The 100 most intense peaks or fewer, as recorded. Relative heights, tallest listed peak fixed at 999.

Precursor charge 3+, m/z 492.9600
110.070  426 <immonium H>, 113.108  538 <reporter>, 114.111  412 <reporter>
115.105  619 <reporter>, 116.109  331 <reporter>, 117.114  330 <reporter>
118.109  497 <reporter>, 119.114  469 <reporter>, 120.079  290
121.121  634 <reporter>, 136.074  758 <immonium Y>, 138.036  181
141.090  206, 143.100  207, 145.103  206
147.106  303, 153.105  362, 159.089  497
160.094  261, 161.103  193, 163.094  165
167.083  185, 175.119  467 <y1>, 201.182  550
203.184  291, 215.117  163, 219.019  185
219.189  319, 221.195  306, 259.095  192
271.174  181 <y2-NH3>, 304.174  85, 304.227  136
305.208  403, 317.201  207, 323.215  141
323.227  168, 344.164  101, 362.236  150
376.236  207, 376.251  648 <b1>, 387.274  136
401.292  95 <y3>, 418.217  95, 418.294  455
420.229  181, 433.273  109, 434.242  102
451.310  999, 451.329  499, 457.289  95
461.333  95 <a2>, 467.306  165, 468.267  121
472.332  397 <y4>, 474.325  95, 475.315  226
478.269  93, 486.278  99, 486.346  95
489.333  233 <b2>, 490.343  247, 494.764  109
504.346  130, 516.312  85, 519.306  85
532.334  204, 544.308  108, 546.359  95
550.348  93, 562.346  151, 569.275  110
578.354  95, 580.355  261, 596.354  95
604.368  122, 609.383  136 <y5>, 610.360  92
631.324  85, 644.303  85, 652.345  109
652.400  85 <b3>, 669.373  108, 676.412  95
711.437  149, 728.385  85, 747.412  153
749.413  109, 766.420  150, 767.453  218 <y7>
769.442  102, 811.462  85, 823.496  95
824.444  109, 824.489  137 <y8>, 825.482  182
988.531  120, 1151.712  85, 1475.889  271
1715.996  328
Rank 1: (+304.21)-ALYGGTHALLR with an M+1 precursor (0.90)
Modified residues: an iTRAQ 8-plex tag on the N-terminus | Elemental formula: C60[13C]7H110N19[15N]O17 | Calculated monoisotopic mass: 1474.8563 Da | Share of listed intensity explained: 34% | Backbone bonds with an ion: 8 of 10 | Neutral mass: 1475.858 Da (M+1 peak) | Residues the ladder does not order: G5-T6

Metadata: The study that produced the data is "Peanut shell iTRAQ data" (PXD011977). The sample originates from Arachis hypogaea. Sample details: run type: fraction series; material: shell; extract: high-pH reversed-phase peptide fraction; itraq channels: mixed treatment conditions. Proteolysis was carried out with trypsin. For these measurements the instrument was TripleTOF 5600.